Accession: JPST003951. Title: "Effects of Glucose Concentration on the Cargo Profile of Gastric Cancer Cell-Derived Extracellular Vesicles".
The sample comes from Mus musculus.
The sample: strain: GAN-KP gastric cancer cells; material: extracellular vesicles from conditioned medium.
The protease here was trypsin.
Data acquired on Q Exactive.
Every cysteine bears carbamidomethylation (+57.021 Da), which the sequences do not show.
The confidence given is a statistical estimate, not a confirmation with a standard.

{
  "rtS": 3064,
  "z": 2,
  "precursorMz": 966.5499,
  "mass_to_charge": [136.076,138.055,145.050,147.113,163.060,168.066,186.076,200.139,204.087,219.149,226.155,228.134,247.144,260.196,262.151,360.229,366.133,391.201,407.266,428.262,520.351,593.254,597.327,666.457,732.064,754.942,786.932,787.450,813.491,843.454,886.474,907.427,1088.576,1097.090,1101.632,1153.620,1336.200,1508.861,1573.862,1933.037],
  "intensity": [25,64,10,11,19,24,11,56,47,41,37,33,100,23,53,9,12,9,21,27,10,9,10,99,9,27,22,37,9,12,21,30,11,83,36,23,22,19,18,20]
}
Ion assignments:
mz,ion
147.113,y1 +K
260.196,y2 +I
666.457,y6
813.491,y7 +M[+15.9949]
786.932,y13++
247.144,b2 +VF
360.229,b3 +L
843.454,b7
754.942,y13-CH4SO++
219.149,a2
407.266,int(PPLV)
520.351,int(PPLVI)
597.327,int(PKEEL)
136.076,immonium Y
Shortlist:
#1 VFLPKEELYM[+15.9949]PPLVIK | 99%
Modifications: oxidation on M10; Molecular formula: C94H150N18O23S; Explained intensity: 36%; Cleavages seen: 7 of 15; Neutral mass: 1931.085 Da; Residues whose order the peaks leave open: V1-F2, P4-E7, L8-Y9, P11-V14